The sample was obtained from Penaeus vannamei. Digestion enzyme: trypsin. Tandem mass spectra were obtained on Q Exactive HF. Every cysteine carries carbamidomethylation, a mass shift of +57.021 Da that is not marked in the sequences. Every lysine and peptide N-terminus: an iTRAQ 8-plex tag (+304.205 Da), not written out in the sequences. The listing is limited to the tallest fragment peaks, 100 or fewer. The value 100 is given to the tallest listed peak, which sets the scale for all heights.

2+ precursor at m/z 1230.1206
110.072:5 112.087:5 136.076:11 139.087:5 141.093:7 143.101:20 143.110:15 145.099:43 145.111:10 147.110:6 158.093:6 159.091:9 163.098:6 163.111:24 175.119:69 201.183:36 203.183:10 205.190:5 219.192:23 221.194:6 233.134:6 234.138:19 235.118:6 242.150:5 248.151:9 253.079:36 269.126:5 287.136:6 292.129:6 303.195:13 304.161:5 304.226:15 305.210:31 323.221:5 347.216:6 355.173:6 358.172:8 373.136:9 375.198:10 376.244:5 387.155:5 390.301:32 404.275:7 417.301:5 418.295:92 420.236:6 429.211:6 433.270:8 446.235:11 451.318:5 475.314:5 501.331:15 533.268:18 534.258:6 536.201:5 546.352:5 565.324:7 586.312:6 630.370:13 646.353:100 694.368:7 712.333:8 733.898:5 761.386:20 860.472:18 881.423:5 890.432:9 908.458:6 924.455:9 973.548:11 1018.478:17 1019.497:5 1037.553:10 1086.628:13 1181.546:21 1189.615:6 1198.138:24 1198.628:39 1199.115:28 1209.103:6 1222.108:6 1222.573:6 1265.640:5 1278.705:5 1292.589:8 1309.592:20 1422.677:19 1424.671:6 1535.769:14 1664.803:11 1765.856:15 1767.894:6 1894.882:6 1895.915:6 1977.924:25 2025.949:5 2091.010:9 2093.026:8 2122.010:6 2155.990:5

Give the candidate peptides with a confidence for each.
IM(ox)ETELLQYQEDLSAAER (confidence 99%)

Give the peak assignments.
  112.09 immonium R-NH3
  136.08 immonium Y
  158.09 y1-NH3
  175.12 y1
  242.15 int LQ
  287.14 y2-NH3
  292.13 int QY
  304.16 y2
  305.21 whole tag
  358.17 y3-NH3
  373.14 int QED
  375.20 y3
  390.30 a1
  418.30 b1
  429.21 y4-NH3
  446.24 y4
  501.33 b2-CH4SO
  533.27 y5
  536.20 int YQED
  565.32 b2
  646.35 y6
  694.37 b3
  761.39 y7
  890.43 y8
  924.46 b5
  973.55 b6-CH4SO
  1018.48 y9
  1037.55 b6
  1086.63 b7-CH4SO
  1181.55 y10
  1278.71 b8
  1292.59 y11-NH3
  1309.59 y11
  1422.68 y12
  1535.77 y13
  1664.80 y14
  1765.86 y15
  1894.88 y16
  1977.92 y17-CH4SO

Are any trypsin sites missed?
Zero.

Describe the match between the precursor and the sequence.
The calculated m/z equals 1230.1175; accordingly, the error equals +2.5 ppm.